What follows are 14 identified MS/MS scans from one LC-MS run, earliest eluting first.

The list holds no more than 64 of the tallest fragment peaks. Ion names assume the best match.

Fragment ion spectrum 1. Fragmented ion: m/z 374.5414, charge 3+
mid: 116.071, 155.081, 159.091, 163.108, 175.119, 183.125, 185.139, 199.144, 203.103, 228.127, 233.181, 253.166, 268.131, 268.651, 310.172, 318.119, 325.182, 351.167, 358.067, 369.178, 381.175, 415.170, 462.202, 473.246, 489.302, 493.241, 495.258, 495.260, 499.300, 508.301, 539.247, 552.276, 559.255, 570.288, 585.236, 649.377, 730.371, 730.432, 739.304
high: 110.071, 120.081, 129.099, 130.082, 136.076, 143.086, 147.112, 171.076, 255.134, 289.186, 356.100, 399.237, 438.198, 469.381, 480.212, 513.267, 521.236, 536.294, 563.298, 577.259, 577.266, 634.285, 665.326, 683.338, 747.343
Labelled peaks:
147.112: y1 +K
310.172: y2 +Y
473.246: y3 +Y
399.237: b3 +RLE
536.294: b4 +H
268.651: b4^2
649.377: b5 +I
253.166: b2-NH3
508.301: a4
110.071: imm(H)
136.076: imm(Y)
Ranked matches: {"RLEHIYYK": 0.98}
Explained intensity: 18% | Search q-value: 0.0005 | Neutral mass: 1120.602 Da

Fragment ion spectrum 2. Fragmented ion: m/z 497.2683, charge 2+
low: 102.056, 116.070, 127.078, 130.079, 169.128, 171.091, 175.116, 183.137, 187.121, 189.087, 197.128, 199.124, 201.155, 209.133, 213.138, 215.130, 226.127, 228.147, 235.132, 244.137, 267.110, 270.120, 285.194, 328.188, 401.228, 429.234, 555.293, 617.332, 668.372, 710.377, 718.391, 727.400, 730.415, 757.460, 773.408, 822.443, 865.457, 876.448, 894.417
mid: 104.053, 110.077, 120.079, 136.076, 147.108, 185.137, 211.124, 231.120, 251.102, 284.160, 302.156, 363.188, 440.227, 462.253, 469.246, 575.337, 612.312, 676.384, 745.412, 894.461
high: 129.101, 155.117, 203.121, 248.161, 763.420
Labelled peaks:
248.161: y2 +TK
363.188: y3 +D
462.253: y4 +V
575.337: y5 +L
676.384: y6 +T
763.420: y7 +S
894.461: y8 +M
231.120: b2 +VM
745.412: y7-H2O
876.448: y8-H2O
203.121: a2
189.087: ST internal
328.188: LVD internal
429.234: TLVD internal
104.053: imm(M)
Ranked matches: {"VMSTLVDTK": 0.99}
Explained intensity: 43% | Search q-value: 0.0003 | Neutral mass: 992.522 Da

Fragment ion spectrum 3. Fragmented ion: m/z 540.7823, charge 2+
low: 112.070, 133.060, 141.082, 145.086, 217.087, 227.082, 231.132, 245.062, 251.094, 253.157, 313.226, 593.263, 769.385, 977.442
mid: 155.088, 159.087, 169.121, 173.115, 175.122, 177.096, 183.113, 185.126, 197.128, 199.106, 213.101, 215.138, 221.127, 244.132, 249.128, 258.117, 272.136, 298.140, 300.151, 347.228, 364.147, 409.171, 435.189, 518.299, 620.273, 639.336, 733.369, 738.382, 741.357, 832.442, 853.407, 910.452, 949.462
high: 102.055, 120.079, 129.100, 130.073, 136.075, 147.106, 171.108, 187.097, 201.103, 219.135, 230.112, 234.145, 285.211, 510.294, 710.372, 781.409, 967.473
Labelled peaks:
234.145: y2 +SK
347.228: y3 +I
510.294: y4 +Y
639.336: y5 +E
710.372: y6 +A
781.409: y7 +A
910.452: y8 +E
967.473: y9 +G
949.462: y9-H2O
435.189: AAEY internal
102.055: imm(E)
136.075: imm(Y)
Ranked matches: {"LGEAAEYISK": 0.99}
Explained intensity: 31% | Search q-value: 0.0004 | Neutral mass: 1079.550 Da

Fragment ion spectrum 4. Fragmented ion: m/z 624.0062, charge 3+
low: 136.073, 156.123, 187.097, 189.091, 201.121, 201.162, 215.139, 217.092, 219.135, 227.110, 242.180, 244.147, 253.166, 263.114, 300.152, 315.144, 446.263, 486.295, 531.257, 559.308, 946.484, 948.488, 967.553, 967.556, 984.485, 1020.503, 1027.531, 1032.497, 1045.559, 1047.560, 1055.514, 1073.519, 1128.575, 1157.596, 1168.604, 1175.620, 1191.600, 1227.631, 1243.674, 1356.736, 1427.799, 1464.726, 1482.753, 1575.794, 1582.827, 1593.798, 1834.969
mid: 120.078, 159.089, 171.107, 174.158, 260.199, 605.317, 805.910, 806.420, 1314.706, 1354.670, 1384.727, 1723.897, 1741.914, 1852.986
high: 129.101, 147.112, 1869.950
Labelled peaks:
147.112: y1 +K
260.199: y2 +I
486.295: y4 +PE
967.556: y8
1243.674: y10 +FE
1314.706: y11 +A
1427.799: y12 +I
1741.914: y15 +QGE
1032.497: b9
1384.727: b12 +RPV
805.910: b14^2 +PE
1723.897: b15 +I
129.101: y1-H2O
120.078: b2-H2O^2
1464.726: b13-NH3
1593.798: b14-NH3
1356.736: a12
Ranked matches: {"KQGEIAFEERPVPEIK": 0.99}
Explained intensity: 42% | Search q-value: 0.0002 | Neutral mass: 1868.997 Da

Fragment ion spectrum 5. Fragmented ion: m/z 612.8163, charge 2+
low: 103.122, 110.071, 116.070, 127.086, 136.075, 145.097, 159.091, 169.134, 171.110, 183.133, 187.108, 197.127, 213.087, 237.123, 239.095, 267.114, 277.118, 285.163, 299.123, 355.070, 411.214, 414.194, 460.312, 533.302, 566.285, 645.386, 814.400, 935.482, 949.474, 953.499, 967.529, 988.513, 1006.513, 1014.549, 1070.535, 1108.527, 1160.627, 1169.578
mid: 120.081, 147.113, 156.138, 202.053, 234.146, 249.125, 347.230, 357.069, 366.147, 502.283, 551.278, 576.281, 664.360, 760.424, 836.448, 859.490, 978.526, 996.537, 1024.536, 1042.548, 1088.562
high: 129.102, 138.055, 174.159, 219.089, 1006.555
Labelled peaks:
147.113: y1 +K
234.146: y2 +S
347.230: y3 +L
460.312: y4 +L
645.386: y6 +NA
760.424: y7 +D
859.490: y8 +V
1006.555: y9 +F
366.147: b3 +AM(ox)F
129.102: y1-H2O
120.081: imm(F)
Ranked matches: {"AM(ox)FVDNALLSK": 0.99}
Explained intensity: 33% | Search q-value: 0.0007 | Neutral mass: 1223.618 Da

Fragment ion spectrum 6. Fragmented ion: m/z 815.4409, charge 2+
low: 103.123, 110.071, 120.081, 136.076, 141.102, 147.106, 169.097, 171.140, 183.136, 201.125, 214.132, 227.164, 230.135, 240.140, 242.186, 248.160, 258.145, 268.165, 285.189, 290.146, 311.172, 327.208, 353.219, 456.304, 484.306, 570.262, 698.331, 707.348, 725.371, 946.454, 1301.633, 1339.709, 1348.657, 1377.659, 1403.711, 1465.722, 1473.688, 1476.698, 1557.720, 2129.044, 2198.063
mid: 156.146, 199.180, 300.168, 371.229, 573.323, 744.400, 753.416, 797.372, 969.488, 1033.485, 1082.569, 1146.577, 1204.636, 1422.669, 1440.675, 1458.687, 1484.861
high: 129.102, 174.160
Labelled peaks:
248.160: y2 +TK
573.323: y5 +PEV
946.454: y8 +EPM(ox)
1033.485: y9 +S
1146.577: y10 +I
1403.711: y13 +SGI
371.229: b4
129.102: y1-H2O
753.416: y7-CH4SO
969.488: y9-CH4SO
1082.569: y10-CH4SO
1339.709: y13-CH4SO
353.219: b4-H2O
199.180: a2
Ranked matches: {"LISGIISEPM(ox)PEVTK": 0.99}
Explained intensity: 39% | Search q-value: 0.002 | Neutral mass: 1628.867 Da

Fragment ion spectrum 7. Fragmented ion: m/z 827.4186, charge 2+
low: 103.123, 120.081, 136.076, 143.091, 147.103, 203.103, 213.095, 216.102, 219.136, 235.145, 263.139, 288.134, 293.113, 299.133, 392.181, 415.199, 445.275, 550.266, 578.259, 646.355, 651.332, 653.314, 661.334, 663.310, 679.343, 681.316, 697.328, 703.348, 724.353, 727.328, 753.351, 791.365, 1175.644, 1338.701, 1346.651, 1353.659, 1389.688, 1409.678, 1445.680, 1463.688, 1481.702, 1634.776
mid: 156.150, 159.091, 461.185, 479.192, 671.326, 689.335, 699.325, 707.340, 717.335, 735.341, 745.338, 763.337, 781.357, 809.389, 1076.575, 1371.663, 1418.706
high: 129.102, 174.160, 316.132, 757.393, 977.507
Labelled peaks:
445.275: y4
646.355: y6 +NS
977.507: y9 +PYA
1076.575: y10 +V
1175.644: y11 +V
1338.701: y12 +Y
316.132: b2 +WE
479.192: b3 +Y
578.259: b4 +V
129.102: y1-H2O
661.334: y12-NH3^2
461.185: b3-H2O
288.134: a2
550.266: a4
392.181: EYV internal
136.076: imm(Y)
159.091: imm(W)
Ranked matches: {"WEYVVPYANSGLQK": 0.90}
Explained intensity: 40% | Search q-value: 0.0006 | Neutral mass: 1652.823 Da

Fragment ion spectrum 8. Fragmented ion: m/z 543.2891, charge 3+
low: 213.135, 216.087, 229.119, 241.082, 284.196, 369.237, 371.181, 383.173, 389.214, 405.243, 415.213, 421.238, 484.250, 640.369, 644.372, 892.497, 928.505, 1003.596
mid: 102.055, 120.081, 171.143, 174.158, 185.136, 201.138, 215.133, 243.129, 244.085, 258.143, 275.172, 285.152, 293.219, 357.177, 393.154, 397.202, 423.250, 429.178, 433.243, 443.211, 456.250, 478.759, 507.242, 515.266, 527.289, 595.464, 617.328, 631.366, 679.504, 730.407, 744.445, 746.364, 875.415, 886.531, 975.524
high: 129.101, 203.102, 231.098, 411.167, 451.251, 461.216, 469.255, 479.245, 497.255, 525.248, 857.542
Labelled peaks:
275.172: y2 +QK
617.328: y5 +ENV
746.364: y6 +E
875.415: y7 +E
357.177: b3 +NEL
456.250: b4 +V
527.289: b5 +A
640.369: b6 +L
258.143: y2-NH3
102.055: imm(E)
Ranked matches: {"NELVALLEEENVQK": 0.90}
Explained intensity: 13% | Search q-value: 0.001 | Neutral mass: 1626.845 Da

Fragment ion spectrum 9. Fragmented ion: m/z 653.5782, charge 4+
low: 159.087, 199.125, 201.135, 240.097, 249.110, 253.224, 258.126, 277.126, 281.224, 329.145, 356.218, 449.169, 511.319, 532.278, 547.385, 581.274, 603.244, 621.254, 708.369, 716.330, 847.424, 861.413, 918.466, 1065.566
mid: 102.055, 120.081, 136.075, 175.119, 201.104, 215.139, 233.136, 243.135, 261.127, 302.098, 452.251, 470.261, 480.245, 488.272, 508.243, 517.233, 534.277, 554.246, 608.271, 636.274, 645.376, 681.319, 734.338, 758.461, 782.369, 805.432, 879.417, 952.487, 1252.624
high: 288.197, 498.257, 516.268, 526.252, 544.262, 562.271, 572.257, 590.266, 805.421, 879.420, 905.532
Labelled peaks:
175.119: y1 +R
681.319: y5
782.369: y6 +T
879.420: y7 +P
1252.624: y10 +PYI
449.169: b4
621.254: b6 +TA
734.338: b7 +L
847.424: b8 +I
918.466: b9 +A
861.413: y7-H2O
603.244: b6-H2O
716.330: b7-H2O
102.055: imm(E)
136.075: imm(Y)
Ranked matches: {"TM(ox)AETALIAEQAIPYIPTYDDLR": 0.90}
Explained intensity: 15% | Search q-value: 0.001 | Neutral mass: 2610.284 Da

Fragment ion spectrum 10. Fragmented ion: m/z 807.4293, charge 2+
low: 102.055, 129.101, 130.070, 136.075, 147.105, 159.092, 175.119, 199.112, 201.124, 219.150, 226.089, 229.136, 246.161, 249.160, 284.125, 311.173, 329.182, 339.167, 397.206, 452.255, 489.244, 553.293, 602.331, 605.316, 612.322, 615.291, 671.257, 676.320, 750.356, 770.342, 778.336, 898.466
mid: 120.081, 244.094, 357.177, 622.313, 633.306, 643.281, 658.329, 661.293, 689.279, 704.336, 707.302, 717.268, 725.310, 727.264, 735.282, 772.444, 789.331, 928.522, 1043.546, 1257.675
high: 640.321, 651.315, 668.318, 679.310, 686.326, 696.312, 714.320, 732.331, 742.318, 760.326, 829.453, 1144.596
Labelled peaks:
175.119: y1 +R
489.244: y4 +NEA
602.331: y5 +L
772.444: y7 +GI
829.453: y8 +G
928.522: y9 +V
1043.546: y10 +D
1144.596: y11 +T
1257.675: y12 +L
244.094: b2 +EN
357.177: b3 +I
686.326: b6 +LTD
339.167: b3-H2O
452.255: b4-H2O
553.293: b5-H2O
668.318: b6-H2O
102.055: a1
329.182: a3
Ranked matches: {"ENILTDVGGILNEAR": 0.99}
Explained intensity: 35% | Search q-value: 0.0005 | Neutral mass: 1612.844 Da

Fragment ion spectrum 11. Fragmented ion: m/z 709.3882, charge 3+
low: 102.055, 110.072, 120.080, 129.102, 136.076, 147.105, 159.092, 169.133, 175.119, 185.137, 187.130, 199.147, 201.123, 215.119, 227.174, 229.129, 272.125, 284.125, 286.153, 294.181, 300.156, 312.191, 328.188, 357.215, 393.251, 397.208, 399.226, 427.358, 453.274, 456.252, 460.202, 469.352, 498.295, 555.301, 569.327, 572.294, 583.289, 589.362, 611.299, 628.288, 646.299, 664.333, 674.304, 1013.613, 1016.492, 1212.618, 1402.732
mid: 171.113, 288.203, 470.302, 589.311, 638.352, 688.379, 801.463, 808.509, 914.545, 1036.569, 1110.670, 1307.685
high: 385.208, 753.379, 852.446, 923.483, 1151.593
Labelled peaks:
175.119: y1 +R
288.203: y2 +L
589.311: y4 +WD
688.379: y5 +V
801.463: y6 +L
914.545: y7 +I
1013.613: y8 +V
1110.670: y9 +P
357.215: b4
1016.492: b10
1212.618: b12 +PV
286.153: y4-H2O^2
1307.685: b13-H2O
102.055: imm(E)
159.092: imm(W)
Ranked matches: {"IATATNLDSEPVILVWDLR": 0.99}
Explained intensity: 25% | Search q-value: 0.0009 | Neutral mass: 2125.143 Da

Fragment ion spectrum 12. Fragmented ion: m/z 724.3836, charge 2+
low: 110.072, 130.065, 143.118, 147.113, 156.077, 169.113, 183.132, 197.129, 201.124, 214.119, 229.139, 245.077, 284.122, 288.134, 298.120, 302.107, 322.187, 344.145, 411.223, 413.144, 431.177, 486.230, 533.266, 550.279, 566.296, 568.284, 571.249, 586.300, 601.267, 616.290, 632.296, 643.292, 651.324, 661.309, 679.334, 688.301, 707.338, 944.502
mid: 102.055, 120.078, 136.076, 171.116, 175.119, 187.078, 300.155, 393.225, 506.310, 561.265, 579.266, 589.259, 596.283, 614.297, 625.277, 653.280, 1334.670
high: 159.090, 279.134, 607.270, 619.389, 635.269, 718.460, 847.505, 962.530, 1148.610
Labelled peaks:
175.119: y1 +R
322.187: y2 +F
393.225: y3 +A
506.310: y4 +L
619.389: y5 +L
718.460: y6 +V
847.505: y7 +E
962.530: y8 +D
1148.610: y9 +W
1334.670: y11 +GE
300.155: b3 +LGE
486.230: b4 +W
601.267: b5 +D
566.296: y9-NH3^2
143.118: a2
245.077: DE internal
344.145: DEV internal
102.055: imm(E)
120.078: imm(F)
159.090: imm(W)
Ranked matches: {"LGEWDEVLLAFR": 0.99}
Explained intensity: 52% | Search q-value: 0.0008 | Neutral mass: 1446.753 Da

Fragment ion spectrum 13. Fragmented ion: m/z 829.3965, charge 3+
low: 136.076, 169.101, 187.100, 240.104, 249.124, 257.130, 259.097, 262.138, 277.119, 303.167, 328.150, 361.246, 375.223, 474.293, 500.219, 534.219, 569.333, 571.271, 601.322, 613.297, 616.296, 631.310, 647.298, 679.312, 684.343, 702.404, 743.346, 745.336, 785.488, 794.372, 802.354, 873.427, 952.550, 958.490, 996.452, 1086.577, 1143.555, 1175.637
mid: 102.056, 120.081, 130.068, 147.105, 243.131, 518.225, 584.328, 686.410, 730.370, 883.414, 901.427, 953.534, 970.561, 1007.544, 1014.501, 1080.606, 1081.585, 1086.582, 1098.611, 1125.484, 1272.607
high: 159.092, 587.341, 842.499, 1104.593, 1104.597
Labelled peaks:
262.138: y2 +DK
375.223: y3 +L
474.293: y4 +V
702.404: y6 +DI
1007.544: y9 +GTF
1104.593: y10 +P
1175.637: y11 +A
277.119: b2 +FE
534.219: b5 +AAD
647.298: b6 +I
794.372: b7 +F
1125.484: b10 +SDE
1086.582: y10-H2O
249.124: a2
518.225: PGTFD internal
631.310: PGTFDI internal
102.056: imm(E)
120.081: imm(F)
159.092: imm(W)
Ranked matches: {"FEAADIFSDEWAPGTFDIVLDK": 0.99}
Explained intensity: 32% | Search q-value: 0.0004 | Neutral mass: 2485.168 Da
Probably co-isolated: SSGVNGIEGVIEEIQQGVVPETIK, 3+, precursor 828.11. Ions: y3 361.246, y5 587.341, y6 686.410, y8 842.499, y9 970.561, y10 1098.611

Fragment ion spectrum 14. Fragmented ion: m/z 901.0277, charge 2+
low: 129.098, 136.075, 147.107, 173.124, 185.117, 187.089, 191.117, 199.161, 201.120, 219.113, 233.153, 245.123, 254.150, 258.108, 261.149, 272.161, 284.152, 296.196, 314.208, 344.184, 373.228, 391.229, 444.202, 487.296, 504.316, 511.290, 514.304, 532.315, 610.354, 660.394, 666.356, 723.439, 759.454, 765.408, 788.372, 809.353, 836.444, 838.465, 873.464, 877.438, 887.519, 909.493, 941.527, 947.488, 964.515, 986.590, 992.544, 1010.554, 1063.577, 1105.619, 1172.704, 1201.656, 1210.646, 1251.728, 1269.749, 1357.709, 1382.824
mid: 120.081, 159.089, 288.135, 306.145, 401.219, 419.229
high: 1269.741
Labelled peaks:
660.394: y6
887.519: y8 +QV
986.590: y9 +V
1269.741: y12 +PSV
1382.824: y13 +I
219.113: b2 +FA
306.145: b3 +S
419.229: b4 +L
532.315: b5 +I
1251.728: y12-H2O
288.135: b3-H2O
401.219: b4-H2O
514.304: b5-H2O
191.117: a2
504.316: a5
254.150: ASL-H2O internal
272.161: ASL internal
296.196: SLI-H2O internal
314.208: SLI internal
511.290: PSVVQ internal
610.354: PSVVQV internal
120.081: imm(F)
Ranked matches: {"FASLIPSVVQVLDATIK": 0.99}
Explained intensity: 52% | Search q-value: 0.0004 | Neutral mass: 1800.041 Da

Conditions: Digestion of the proteins employed trypsin.